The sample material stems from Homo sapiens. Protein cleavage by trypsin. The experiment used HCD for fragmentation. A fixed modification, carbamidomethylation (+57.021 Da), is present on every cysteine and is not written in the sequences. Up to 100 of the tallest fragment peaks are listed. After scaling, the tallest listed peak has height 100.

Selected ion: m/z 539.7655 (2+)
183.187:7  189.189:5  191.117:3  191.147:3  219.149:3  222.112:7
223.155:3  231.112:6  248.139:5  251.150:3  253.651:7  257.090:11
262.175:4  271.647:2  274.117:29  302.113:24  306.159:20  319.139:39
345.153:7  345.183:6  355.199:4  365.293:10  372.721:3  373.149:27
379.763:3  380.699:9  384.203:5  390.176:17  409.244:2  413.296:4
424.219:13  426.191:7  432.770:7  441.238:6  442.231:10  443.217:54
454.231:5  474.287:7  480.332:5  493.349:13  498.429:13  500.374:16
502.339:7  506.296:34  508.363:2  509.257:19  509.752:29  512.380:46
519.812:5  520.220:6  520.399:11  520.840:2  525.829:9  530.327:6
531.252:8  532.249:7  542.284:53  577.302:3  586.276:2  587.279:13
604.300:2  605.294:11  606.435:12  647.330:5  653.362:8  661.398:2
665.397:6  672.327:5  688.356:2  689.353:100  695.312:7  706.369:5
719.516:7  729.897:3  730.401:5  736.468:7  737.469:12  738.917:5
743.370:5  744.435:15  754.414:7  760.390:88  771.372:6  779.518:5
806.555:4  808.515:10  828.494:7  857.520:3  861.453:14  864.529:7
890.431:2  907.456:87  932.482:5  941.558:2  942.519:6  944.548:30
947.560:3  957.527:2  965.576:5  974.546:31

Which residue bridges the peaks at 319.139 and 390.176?
Gap: 71.037 | Match: alanine (A) | Residue mass: 71.037

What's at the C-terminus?
It is arginine (R).

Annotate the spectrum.
271.647 y4++, 302.113 b2-NH3, 306.159 y2, 319.139 b2, 345.183 y5++, 373.149 b3-NH3, 380.699 y6++, 384.203 int(FVH), 390.176 b3, 426.191 y3-NH3, 443.217 y3, 454.231 y7++, 520.220 b4-NH3, 531.252 parent-NH3++, 542.284 y4, 672.327 y5-NH3, 689.353 y5, 743.370 y6-NH3, 760.390 y6, 890.431 y7-NH3, 907.456 y7

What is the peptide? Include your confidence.
[+43.0058]-QFAFVHMR, 99%

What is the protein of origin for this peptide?
RNA-binding protein 14 (RBM14, Q96PK6), residues 36 to 43.

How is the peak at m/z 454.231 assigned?
The signal at m/z 454.231 is annotated y7++: the last 7 residues (FAFVHMR), charge 2+.

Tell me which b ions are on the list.
b2 and b3.